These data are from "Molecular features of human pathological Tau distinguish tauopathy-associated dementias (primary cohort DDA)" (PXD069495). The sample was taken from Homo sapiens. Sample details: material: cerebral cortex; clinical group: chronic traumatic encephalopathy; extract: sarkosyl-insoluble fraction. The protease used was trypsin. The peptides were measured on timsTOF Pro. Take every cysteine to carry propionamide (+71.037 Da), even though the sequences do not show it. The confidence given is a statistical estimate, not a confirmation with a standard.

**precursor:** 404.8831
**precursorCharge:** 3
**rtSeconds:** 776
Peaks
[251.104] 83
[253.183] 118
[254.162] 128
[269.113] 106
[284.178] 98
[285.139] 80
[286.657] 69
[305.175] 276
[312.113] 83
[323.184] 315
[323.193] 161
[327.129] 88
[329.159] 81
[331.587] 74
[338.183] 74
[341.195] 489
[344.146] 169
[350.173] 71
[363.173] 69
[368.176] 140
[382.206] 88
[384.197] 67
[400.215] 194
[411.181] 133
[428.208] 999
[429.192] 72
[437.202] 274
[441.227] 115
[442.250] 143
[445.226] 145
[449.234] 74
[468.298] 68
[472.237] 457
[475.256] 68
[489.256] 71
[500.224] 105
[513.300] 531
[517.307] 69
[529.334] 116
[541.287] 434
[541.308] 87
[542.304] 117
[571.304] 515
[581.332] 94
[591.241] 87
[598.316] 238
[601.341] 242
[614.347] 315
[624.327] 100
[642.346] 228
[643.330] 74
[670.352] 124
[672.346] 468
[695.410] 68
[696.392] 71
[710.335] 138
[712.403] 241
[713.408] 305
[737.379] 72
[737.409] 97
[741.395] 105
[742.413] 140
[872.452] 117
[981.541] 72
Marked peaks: b_2 254.162, y_3-H2O 323.184, y_3 341.195, VMH internal 368.176, a_3 400.215, b_3-NH3 411.181, b_3 428.208, y_4 472.237, a_4 513.300, b_4 541.287, y_5 571.304, a_5 614.347, b_5-H2O 624.327, b_5 642.346, y_6 672.346, b_7 872.452
ID: RPCLTVMHGK (confidence 99%)
Mods: only the fixed ones | Formula: C51H89N17O13S2 | Explained intensity: 50% | Protein match: Syntaxin-binding protein 5 (STXBP5, Q5T5C0) | Species: Homo sapiens | Order taken from the database: R1-P2, H8-K10